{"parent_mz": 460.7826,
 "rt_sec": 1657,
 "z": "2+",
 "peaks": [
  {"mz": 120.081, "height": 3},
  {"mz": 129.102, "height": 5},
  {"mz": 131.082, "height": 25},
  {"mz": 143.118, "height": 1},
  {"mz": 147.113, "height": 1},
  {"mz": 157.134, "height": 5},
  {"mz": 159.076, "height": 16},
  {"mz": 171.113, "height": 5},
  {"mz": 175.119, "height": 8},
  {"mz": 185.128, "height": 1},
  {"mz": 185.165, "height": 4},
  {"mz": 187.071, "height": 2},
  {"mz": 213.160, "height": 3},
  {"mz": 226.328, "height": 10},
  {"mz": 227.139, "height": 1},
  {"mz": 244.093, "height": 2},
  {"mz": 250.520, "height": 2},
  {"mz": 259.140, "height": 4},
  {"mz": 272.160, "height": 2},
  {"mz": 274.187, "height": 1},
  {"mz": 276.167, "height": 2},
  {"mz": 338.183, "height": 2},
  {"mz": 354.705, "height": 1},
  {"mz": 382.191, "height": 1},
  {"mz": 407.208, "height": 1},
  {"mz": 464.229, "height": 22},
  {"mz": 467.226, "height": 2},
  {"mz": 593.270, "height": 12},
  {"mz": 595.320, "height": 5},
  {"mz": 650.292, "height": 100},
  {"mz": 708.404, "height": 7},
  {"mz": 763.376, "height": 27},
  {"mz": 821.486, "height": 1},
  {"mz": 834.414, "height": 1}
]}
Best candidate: VLLKEYR (confidence 0.90)
Species: Rattus norvegicus
Measured neutral mass: 919.551 Da
Assigned peaks:
175.119 → y1
338.183 → y2
467.226 → y3
595.320 → y4
708.404 → y5
354.705 → y5²⁺
821.486 → y6
213.160 → b2
185.165 → a2
Apparently also in the isolation window: SAIGEGMTR, charge 2, m/z 461.23; its peaks: b2 159.076, b3 272.160, y2 276.167, y3 407.208, y4 464.229, y5 593.270, y6 650.292, y7 763.376, y8 834.414

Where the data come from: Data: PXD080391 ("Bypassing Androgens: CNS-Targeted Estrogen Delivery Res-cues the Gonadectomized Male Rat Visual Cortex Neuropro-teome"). The biological material was derived from Rattus norvegicus. The sample: strain: Brown Norway; material: visual cortex; treatment: orchiectomy. The protease here was trypsin. MS instrument: Orbitrap Exploris 480.